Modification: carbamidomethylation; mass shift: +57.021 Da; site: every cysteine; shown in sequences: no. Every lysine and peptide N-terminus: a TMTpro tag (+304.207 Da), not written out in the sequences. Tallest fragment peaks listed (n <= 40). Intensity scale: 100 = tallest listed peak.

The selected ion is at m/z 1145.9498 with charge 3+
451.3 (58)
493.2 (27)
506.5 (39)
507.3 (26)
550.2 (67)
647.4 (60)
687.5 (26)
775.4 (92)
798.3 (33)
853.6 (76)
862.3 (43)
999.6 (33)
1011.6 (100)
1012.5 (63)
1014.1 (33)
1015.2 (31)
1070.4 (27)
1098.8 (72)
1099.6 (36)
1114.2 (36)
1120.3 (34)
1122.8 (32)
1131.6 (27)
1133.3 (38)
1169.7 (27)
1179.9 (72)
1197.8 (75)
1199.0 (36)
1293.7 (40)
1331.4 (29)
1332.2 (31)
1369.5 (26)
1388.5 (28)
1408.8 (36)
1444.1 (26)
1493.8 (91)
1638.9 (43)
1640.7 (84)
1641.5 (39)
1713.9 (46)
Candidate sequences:
1) DLQNPIIVQLCDQWDNPAPVQHVK - 99%
Theoretical neutral mass: 3434.8266 Da
Precursor error: +0.3 ppm
Matched intensity: 60%
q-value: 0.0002
Neutral mass: 3434.828 Da
Residues whose order the peaks leave open: D1-Q3, P5-I6, Q9-L10, C11-D12, Q13-W14, P17-A18, P19-Q21
Ion assignments:
y(1) 451.3
b(6)^2 493.2
y(6)^2 506.5
y(9)^2 647.4
y(3) 687.5
b(4) 775.4
y(12)^2 862.3
y(14)^2 999.6
y(6) 1011.6
y(6)+i 1012.5
b(7) 1098.8
b(7)+i 1099.6
y(16)^2 1120.3
y(17)^2 or a(8) 1169.7
y(8) 1179.9
b(8) 1197.8
b(8)+i 1199.0
y(9) 1293.7
y(20)^2 1331.4
y(21)^2 1388.5
y(10) 1408.8
b(22)^2 1444.1
b(12) 1713.9

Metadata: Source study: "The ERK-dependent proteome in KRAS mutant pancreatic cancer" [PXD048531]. The material is from Homo sapiens. Urea lysis, reduction/alkylation, LysC/trypsin digestion, TMTpro 16-plex labelling, high-pH RP fractionation (24 proteome fractions; Fe-NTA then TiO2 phosphoenrichment), nanoLC C18 120 min on Orbitrap Fusion Lumos, SPS-MS3 for proteome, HCD MS2 for phosphoproteome. Sample details: material: cultured cells; health: pancreatic ductal adenocarcinoma (KRAS mutant); extract: total peptides (global proteome); multiplexed conditions: SCH772984 1 uM vs vehicle (DMSO), 1 h and 24 h; fraction: 8. Enzymatic digestion was performed using trypsin. Measured on Orbitrap Fusion Lumos (CID). Fragment m/z values are accurate only to about 0.5.